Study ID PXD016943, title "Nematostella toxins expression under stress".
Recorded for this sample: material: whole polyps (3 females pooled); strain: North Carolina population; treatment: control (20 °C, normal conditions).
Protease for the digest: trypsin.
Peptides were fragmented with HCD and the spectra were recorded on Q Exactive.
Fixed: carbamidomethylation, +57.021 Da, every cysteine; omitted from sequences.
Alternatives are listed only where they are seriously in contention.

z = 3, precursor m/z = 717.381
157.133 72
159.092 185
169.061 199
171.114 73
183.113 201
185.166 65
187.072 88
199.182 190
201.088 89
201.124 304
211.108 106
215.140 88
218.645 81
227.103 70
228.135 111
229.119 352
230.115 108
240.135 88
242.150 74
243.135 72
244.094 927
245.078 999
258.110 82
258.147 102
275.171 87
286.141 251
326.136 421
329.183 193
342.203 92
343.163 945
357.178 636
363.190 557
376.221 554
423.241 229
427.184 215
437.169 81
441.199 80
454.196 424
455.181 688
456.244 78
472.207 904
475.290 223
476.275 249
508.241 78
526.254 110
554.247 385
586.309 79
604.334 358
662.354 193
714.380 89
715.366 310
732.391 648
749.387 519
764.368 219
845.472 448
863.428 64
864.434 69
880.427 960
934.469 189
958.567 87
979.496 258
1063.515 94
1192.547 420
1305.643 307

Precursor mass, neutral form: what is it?
2149.121 Da; that is (m/z − 1.00728) times 3.

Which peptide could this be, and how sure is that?
1) KFFPEDVAEELIQEVTQK (prob. 99%)

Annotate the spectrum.
ion	m/z
y2-NH3	258.147
y2	275.171
internal DVA	286.141
internal VTQ	329.183
internal QEV	357.178
y3	376.221
b3	423.241
internal PEDV	441.199
y4	475.290
y5-H2O	586.309
y5	604.334
y6-H2O	714.380
y6-NH3	715.366
y6	732.391
b6	764.368
y7	845.472
b7	863.428
y15++	864.434
b8	934.469
y8	958.567
b9	1063.515
b10	1192.547
b11	1305.643

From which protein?
FERM domain-containing protein (NEMVEDRAFT_v1g247943, A7SXF9), residues 87 to 104.